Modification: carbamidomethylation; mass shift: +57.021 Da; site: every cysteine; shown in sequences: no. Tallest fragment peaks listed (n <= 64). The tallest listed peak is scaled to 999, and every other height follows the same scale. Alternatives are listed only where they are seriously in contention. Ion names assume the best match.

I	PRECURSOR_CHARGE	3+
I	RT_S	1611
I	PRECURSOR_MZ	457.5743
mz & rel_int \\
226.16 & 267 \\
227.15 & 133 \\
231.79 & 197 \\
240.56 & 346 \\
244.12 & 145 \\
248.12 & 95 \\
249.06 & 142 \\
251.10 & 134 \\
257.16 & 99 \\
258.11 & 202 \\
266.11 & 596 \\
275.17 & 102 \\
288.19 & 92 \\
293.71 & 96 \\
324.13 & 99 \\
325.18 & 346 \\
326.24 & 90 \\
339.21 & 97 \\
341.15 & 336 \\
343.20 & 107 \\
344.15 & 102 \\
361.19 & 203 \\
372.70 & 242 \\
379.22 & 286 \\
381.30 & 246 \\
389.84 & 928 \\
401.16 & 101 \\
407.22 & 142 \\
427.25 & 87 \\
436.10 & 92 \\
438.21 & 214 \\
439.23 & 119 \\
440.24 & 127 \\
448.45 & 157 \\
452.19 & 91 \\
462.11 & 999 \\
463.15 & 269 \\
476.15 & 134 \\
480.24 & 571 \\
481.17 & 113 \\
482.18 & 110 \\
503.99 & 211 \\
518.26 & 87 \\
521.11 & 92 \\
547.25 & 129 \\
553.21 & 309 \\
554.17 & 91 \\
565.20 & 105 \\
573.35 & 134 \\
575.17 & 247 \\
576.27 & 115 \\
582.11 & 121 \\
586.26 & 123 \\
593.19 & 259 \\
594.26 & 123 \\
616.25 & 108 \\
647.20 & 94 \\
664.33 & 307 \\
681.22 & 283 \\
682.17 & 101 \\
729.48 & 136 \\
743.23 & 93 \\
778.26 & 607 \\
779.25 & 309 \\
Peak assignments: 275.17: y2 | 438.21: y3 | 553.21: y4 | 681.22: y5 | 341.15: y5^2 | 778.26: y6 | 389.84: y6^2 | 266.11: b2 | 379.22: b3 | 480.24: b4 | 240.56: b4^2 | 257.16: y2-H2O | 258.11: y2-NH3 | 248.12: b2-H2O | 249.06: b2-NH3 | 361.19: b3-H2O | 481.17: b4 isotope | 554.17: y4 isotope | 682.17: y5 isotope | 779.25: y6 isotope
Peptide matches:
#1 HQLTLPQDYQK (firm, 99%)
Modifications: none; Formula: C61H95N17O19; Monoisotopic mass: 1369.6990 Da; Precursor mass error: +1.5 ppm; Backbone bonds with an ion: 8 of 10; Protein: Uncharacterized protein YobM (yobM, O34377); Residues whose order the peaks leave open: H1-Q2, Q10-K11

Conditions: The sample analysed here came from Bacillus subtilis subsp. subtilis NCIB 3610 = ATCC 6051 = DSM 10. Experimental condition: strain: NCIB 3610; material: pellicle biofilm cells; time: 32 h. The digestion used trypsin. The peptide ions were fragmented by HCD. Fragment tolerance: 0.5 m/z.